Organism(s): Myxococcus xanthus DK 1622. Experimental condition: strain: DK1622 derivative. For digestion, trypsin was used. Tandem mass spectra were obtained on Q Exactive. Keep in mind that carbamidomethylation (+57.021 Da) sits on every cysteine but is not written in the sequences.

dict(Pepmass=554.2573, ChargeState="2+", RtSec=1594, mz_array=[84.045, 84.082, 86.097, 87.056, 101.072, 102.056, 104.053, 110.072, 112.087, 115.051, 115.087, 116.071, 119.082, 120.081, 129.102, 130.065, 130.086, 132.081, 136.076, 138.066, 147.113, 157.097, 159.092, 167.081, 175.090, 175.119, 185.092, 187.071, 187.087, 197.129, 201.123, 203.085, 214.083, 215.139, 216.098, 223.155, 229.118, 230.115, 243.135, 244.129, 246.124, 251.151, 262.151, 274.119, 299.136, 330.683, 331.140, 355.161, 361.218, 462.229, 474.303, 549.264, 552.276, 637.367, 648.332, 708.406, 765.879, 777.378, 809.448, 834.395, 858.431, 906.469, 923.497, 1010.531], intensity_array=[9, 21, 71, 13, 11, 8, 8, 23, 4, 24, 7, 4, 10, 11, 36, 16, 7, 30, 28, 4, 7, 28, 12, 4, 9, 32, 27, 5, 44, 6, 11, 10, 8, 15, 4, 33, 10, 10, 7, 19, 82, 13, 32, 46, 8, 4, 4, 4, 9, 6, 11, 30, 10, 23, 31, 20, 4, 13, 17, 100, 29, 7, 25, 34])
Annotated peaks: {"y1 +R": 175.119, "y2 +S": 262.151, "y4 +AE": 462.229, "y5 +S": 549.264, "y6 +V": 648.332, "y7 +E": 777.378, "y8 +G": 834.395, "b2 +SW": 274.119, "b3 +G": 331.140, "a2": 246.124, "imm(E-H2O)": 84.045, "imm(E)": 102.056, "imm(R-NH3)": 112.087, "imm(W)": 159.092}
Assignment: SWGEVSAESR
ID confidence: near certain
PTMs: none | Elemental formula: C46H70N14O18 | Bonds covered: 7 of 9 | Taxon: Myxococcus xanthus | Neutral mass: 1106.500 Da